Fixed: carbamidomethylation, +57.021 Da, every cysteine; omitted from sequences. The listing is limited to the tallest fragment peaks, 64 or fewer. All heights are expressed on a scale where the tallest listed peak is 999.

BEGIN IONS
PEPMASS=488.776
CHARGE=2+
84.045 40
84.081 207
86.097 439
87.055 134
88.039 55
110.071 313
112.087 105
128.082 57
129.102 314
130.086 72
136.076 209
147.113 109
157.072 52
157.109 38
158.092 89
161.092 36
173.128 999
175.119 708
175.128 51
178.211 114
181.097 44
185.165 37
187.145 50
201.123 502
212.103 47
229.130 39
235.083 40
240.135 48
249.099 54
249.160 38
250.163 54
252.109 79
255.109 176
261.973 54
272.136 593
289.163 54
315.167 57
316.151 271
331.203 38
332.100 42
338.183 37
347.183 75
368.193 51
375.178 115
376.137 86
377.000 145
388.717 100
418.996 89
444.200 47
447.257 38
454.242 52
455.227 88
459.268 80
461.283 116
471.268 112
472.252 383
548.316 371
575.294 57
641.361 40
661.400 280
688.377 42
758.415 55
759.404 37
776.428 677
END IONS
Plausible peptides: {"SILDKW(+15.99)AK": "55%", "SIDLKW(+15.99)AK": "45%"}
Two adjacent residues could be the other way round.
Neutral mass: 975.537 Da
Identified fragments (first sequence):
84.08: immonium K-NH3
86.10: immonium L/I
88.04: immonium D
129.10: y1-H2O
130.09: y1-NH3
147.11: y1
173.13: a2
201.12: b2
388.72: y6^2
548.32: y4
758.42: y6-H2O
759.40: b6
776.43: y6

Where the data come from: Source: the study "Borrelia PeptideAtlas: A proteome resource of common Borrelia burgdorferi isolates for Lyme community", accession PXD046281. The sample comes from Borreliella burgdorferi. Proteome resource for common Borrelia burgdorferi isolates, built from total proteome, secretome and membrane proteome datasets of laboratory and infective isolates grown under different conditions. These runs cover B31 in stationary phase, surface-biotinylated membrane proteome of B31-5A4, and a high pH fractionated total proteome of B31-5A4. Experimental condition: run type: fraction series; strain: B31-5A4; extract: total proteome, high pH reversed-phase fractionation; fraction: fraction 2.